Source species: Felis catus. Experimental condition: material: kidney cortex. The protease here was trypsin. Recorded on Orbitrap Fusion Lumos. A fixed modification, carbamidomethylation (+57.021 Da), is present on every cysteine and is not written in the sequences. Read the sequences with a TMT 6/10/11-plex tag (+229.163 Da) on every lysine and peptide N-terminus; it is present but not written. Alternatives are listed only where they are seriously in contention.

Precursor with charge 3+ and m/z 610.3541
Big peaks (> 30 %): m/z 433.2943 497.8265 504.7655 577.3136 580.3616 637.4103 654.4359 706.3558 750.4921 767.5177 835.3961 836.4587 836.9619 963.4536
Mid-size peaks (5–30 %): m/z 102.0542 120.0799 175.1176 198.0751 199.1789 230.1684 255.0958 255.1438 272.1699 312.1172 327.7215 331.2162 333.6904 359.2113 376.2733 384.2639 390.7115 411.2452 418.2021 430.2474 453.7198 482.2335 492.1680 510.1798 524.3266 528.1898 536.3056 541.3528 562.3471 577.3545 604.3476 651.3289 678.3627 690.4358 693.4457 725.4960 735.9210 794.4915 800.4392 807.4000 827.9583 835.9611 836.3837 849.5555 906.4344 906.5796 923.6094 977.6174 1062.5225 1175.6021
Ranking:
* EAFEEAGVLLLRPR (confidence 99%)
Modified residues: only the fixed ones
Chemical formula: C80[13C]4H138N21[15N]O23
Mass error: -0.3 ppm
Matched intensity: 62%
Bond coverage: 12 of 13
Source protein: Acyl-coenzyme A diphosphatase NUDT19 (NUDT19, A0ABI7W7I0)
Position in protein: 125-138
Interpreted peaks:
175.1176 y(1)
272.1699 y(2)
541.3528 y(4)
654.4359 y(5)
327.7215 y(5)++
767.5177 y(6)
384.2639 y(6)++
923.6094 y(8)
497.8265 y(9)++
562.3471 y(10)++
735.9210 y(13)++
359.2113 b(1)
430.2474 b(2)
577.3136 b(3)
706.3558 b(4)
835.3961 b(5)
906.4344 b(6)
963.4536 b(7)
1062.5225 b(8)
1175.6021 b(9)
827.9583 b(13)++
255.1438 y(2)-NH3
411.2452 y(3)-NH3
524.3266 y(4)-NH3
637.4103 y(5)-NH3
750.4921 y(6)-NH3
849.5555 y(7)-NH3
906.5796 y(8)-NH3
977.6174 y(9)-NH3
331.2162 a(1)
678.3627 a(4)
807.4000 a(5)
604.3476 precursor-H2O+++
102.0542 Imm-E
120.0799 Imm-F
230.1684 tag ion